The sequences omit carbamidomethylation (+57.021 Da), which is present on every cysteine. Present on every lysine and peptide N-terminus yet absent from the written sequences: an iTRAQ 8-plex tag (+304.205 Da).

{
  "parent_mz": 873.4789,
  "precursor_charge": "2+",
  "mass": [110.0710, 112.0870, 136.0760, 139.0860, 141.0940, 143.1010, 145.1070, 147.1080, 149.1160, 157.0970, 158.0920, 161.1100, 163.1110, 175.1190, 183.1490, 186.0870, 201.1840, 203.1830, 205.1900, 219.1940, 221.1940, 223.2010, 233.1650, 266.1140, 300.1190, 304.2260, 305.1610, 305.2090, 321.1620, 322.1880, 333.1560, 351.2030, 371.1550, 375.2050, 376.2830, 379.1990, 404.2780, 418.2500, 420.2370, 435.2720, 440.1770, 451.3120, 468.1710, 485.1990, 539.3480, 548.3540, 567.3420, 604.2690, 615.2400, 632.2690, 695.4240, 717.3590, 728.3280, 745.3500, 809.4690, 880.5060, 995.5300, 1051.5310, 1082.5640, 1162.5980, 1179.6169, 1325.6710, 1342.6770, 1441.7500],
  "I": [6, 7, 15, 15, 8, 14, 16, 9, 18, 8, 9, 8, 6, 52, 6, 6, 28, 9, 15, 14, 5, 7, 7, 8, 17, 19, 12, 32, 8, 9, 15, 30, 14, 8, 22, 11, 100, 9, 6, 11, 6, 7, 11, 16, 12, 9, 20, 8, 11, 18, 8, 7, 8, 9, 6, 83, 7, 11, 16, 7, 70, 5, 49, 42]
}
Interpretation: VYPSDANFLLFR
Estimated confidence: 99%
Also possible: none close
Theoretical neutral mass: 1744.9455 Da
Mass error: -1.3 ppm
Bond coverage: 11 of 11
Protein match: histidinol-phosphate transaminase (PHATRDRAFT_38891, B7G747)
Protein positions: 304-315
Taxon: Phaeodactylum tricornutum
Neutral mass: 1744.943 Da
Assigned peaks:
175.12  y1
322.19  y2
435.27  y3
548.35  y4
695.42  y5
809.47  y6
880.51  y7
995.53  y8
1082.56  y9
1179.62  y10
1342.68  y11
404.28  b1
567.34  b2
1051.53  b7
158.09  y1-NH3
305.16  y2-NH3
418.25  y3-NH3
1162.60  y10-NH3
376.28  a1
539.35  a2
186.09  internal AN
300.12  internal PSD
333.16  internal ANF
371.16  internal PSDA
375.21  internal NFL
485.20  internal PSDAN
632.27  internal PSDANF
112.09  Imm-R-NH3
136.08  Imm-Y

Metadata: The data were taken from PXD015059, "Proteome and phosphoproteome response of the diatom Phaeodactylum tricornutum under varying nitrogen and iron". The sample was taken from Phaeodactylum tricornutum. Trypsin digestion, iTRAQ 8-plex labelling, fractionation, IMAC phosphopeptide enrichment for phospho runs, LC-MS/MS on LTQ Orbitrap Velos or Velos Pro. Proteolysis: trypsin. For these measurements the instrument was LTQ Orbitrap Velos.